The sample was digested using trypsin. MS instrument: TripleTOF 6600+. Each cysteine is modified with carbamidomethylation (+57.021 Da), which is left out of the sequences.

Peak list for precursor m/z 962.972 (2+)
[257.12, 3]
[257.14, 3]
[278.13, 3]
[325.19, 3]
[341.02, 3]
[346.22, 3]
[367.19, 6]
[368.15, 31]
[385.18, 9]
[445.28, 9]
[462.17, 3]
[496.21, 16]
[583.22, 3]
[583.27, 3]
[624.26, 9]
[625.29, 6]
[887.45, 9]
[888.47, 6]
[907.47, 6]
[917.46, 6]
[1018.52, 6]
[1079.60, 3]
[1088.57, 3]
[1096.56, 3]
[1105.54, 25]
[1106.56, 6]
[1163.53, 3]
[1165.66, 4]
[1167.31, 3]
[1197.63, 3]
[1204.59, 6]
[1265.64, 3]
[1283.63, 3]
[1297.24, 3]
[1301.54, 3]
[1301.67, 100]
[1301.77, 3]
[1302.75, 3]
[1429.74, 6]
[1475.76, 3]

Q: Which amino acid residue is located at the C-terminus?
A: Lysine, i.e. K.

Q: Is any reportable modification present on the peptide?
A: Yes, this peptide carries cyclisation to pyroglutamate on the N-terminus.

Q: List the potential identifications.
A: (pyro)-QQQQQPVSTSEGQAVAQK
Certainty: 99%

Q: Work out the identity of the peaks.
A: y4 at 445.28; y9 at 917.46; y10 at 1018.52; y11 at 1105.54; y12 at 1204.59; y13 at 1301.67; y14 at 1429.74; y17++ at 907.47; b3 at 368.15; b4 at 496.21; b5 at 624.26; y13-H2O at 1283.63

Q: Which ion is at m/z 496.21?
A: The ion observed at m/z 496.21 is b4. It represents the first 4 residues (QQQQ), charge 1+.

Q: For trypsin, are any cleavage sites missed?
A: Zero.

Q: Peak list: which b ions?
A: b3, b4 and b5.